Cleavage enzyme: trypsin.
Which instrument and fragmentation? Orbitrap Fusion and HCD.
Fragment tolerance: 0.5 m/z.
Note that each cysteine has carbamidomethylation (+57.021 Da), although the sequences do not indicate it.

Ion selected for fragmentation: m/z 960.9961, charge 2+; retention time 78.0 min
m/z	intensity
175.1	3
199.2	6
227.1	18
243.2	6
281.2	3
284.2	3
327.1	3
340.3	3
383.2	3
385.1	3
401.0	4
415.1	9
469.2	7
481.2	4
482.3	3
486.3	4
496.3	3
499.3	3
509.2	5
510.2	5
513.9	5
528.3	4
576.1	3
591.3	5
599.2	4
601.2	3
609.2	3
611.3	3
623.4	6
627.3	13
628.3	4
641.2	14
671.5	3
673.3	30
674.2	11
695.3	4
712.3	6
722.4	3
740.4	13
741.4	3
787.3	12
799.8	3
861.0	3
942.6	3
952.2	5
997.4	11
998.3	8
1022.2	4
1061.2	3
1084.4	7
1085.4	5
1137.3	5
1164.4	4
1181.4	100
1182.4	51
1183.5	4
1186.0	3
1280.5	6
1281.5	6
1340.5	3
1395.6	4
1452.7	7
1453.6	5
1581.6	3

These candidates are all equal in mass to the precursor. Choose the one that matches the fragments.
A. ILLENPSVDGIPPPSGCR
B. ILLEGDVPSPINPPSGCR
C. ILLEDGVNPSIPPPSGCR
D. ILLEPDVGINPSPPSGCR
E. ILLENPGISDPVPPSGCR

Answer: B (ILLEGDVPSPINPPSGCR).

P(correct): 0.99
Labelled peaks:
y11	1181.4
y11 isotope	1182.4
y6	673.3
b2	227.1
b6	641.2
b7	740.4
y7	787.3
y6 isotope	674.2
y9	997.4
y9 isotope	998.3
y10	1084.4
y14	1452.7
b4	469.2
a7	712.3
b6-H2O	623.4
y12	1280.5
y12 isotope	1281.5
y10 isotope	1085.4
y11++	591.3
b5-NH3	509.2
y14 isotope	1453.6
y13	1395.6
y11-NH3	1164.4
y9++	499.3
y1	175.1
b7-H2O	722.4
b3	340.3
b7 isotope	741.4
y15	1581.6
y5	576.1